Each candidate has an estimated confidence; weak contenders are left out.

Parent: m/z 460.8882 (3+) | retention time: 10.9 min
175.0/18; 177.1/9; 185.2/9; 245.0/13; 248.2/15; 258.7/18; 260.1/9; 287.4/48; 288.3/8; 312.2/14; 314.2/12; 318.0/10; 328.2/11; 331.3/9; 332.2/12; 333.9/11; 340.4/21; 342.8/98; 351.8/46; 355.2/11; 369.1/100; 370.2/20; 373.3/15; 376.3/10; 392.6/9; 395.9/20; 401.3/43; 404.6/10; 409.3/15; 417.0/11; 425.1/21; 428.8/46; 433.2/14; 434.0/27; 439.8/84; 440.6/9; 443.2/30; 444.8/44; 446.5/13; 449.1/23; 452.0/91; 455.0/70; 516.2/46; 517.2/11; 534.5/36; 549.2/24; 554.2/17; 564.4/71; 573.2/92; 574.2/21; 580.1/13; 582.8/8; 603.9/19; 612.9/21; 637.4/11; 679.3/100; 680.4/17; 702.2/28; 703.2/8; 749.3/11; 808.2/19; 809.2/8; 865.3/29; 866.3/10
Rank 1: [+229.1629]-GNYDEGFGHR
Assignment confidence: 0.99
Modified residues: a TMT 6/10/11-plex tag on the N-terminus | Chemical formula: C57[13C]4H86N17[15N]O19 | Calculated monoisotopic mass: 1379.6421 Da | Matched intensity: 53% | Backbone bonds with an ion: 8 of 9 | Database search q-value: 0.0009 | Protein match: LIM domain and actin-binding protein 1 (LIMA1, Q9UHB6) | Observed mass: 1379.643 Da | Order not fixed by the main ion series: G1-N2
Peaks accounted for: 679.3 = b4, 369.1 = y3, 573.2 = y5, 564.4 = b3, 455.0 = p-H2O 3+, 287.4 = y5 2+, 516.2 = y4, 351.8 = y6 2+, 401.3 = b2, 865.3 = b6, 702.2 = y6, 574.2 = y5 13C, 370.2 = y3 13C, 603.9 = b9 2+, 808.2 = b5, 258.7 = y4 2+, 175.0 = y1, 680.4 = b4 13C, 373.3 = a2, 409.3 = y7 2+, 433.2 = b6 2+, 312.2 = y2, 517.2 = y4 13C, 404.6 = b5 2+, 866.3 = b6 13C, 185.2 = y3 2+, 703.2 = y6 13C, 809.2 = b5 13C

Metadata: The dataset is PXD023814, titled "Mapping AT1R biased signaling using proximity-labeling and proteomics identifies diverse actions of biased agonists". The sample is from Homo sapiens. Sample conditions: material: cells (streptavidin-enriched proximity-labeled proteins); genotype: doxycycline-inducible AT1R-APEX overexpression; extract: biotin-streptavidin enrichment; method: TMT multiplexed labeling, Orbitrap. Digested with trypsin. The peptide ions were fragmented by CID. Fragments were measured at unit resolution, so match them within 0.5 m/z.